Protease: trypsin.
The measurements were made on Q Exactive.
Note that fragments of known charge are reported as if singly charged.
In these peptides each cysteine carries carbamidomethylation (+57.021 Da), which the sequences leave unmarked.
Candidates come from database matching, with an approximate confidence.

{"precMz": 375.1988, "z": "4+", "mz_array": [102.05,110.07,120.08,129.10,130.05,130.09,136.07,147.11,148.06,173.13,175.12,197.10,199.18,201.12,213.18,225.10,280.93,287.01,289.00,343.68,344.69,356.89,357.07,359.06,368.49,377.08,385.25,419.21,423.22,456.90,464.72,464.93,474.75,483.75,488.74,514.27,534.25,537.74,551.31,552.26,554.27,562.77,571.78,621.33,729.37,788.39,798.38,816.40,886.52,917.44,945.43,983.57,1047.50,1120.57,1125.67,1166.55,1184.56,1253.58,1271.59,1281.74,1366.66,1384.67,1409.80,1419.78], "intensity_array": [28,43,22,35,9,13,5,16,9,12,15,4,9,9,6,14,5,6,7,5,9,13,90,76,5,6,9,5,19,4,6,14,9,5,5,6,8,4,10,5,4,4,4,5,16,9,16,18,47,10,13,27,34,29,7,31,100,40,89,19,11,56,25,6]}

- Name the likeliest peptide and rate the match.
  ILSHTEEHKKFE [0.99]

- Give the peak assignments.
  102.05 imm. E | 110.07 imm. H | 120.08 imm. F | 130.05 y1-H2O | 148.06 y1 | 173.13 int(LS-CO) | 197.10 int(SH-CO) | 199.18 a2 | 201.12 int(LS) | 225.10 int(SH) | 344.69 y5(2+) | 423.22 y3 | 551.31 y4 | 1047.50 y8 | 1166.55 y9-H2O | 1184.56 y9 | 1253.58 y10-H2O | 1271.59 y10 | 1366.66 y11-H2O | 1384.67 y11

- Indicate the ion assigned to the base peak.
  The peak at m/z 1184.56 belongs to y9, i.e. the last 9 residues (HTEEHKKFE), charge 1+.

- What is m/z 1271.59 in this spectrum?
  The m/z 1271.59 peak is y10, meaning the last 10 residues (SHTEEHKKFE), charge 1+.